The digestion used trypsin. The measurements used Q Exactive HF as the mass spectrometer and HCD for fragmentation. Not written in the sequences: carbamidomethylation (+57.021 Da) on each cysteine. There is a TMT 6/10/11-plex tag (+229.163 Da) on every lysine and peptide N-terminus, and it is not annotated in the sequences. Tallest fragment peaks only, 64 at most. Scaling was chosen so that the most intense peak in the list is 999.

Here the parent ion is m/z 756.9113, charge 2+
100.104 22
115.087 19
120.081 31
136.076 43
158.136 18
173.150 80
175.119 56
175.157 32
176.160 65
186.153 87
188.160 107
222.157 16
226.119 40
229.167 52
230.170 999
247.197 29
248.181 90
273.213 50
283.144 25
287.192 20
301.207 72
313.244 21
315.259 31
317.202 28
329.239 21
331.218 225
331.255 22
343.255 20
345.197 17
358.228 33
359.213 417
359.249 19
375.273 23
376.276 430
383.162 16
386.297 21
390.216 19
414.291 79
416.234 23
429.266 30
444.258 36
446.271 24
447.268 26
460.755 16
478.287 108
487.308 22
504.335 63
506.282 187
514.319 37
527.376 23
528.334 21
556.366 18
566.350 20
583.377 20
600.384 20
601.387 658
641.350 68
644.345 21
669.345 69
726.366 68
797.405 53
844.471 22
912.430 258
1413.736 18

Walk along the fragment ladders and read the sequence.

Precursor (2+) at m/z 756.9113: neutral mass 1511.808 Da.

The y series is read from the C-terminus and starts from water plus a proton (19.018):
y1 376.276: +357.258 = K(+229.16)
y2 504.335: +128.059 = Q
y3 601.387: +97.052 = P
y(n) 844.471: +243.084 = a gap, perhaps D + Q, or E + N, or G + W
Last y ion to whole peptide (MH+): 668.34 = an open gap

From the N-terminus, the b series, with one proton (1.007) as its origin:
b1 359.213: +358.206 = E with the terminal +229.16
b2 506.282: +147.069 = F
b3 669.345: +163.063 = Y
b4 726.366: +57.021 = G
b5 797.405: +71.039 = A
b6 912.430: +115.025 = D
MH+ - H2O - last b ion: 582.37 = an open gap

This spectrum was matched to EFYGADPQK, which has a computed mass of 1511.803 Da.

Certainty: confident
Fragment annotation: whole tag 230.170 | y3 601.387 | y1 376.276 | b1 359.213 | b6 912.430 | a1 331.218 | b2 506.282 | a2 478.287 | b3 669.345 | a3 641.350 | b4 726.366 | y2 504.335 | b5 797.405 | Imm-Y 136.076 | internal PQ 226.119 | Imm-F 120.081 | y2-NH3 487.308 | y6 844.471 | y3-H2O 583.377 | y1-NH3 359.249